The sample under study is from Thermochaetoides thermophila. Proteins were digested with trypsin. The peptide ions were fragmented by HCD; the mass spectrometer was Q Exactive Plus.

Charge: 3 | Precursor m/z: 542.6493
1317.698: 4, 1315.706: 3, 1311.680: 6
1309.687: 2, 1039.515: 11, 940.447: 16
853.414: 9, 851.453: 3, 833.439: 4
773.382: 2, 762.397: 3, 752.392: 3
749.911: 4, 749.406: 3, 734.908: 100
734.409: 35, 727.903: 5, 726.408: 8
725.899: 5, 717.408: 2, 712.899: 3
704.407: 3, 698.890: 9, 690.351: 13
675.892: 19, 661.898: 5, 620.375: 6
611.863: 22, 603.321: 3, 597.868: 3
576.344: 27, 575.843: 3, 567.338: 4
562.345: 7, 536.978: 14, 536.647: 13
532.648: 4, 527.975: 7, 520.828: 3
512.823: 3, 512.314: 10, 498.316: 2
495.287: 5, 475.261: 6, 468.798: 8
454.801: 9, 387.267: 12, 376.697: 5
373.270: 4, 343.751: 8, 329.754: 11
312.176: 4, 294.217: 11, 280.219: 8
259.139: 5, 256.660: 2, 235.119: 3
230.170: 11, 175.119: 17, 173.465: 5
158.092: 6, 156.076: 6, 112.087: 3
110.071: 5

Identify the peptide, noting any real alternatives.
[+229.1629]-K[+229.1629]VSYSQAQTR
Estimated probability: 0.99

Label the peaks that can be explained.
imm. R-NH3 (112.087); y1-NH3 (158.092); y1 (175.119); whole tag (230.170); y2-NH3 (259.139); b1++ (294.217); b2++ (343.751); b3++ (387.267); b4++ (468.798); y4 (475.261); b5++ (512.314); parent-H2O+++ (536.647); parent-NH3+++ (536.978); b6-H2O++ (567.338); b6++ (576.344); y5 (603.321); b7++ (611.863); b8++ (675.892); y6 (690.351); b9-H2O++ (717.408); b9++ (726.408); y7 (853.414); y8 (940.447); y9 (1039.515)

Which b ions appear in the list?
b1, b2, b3, b4, b5, b6, b7, b8 and b9.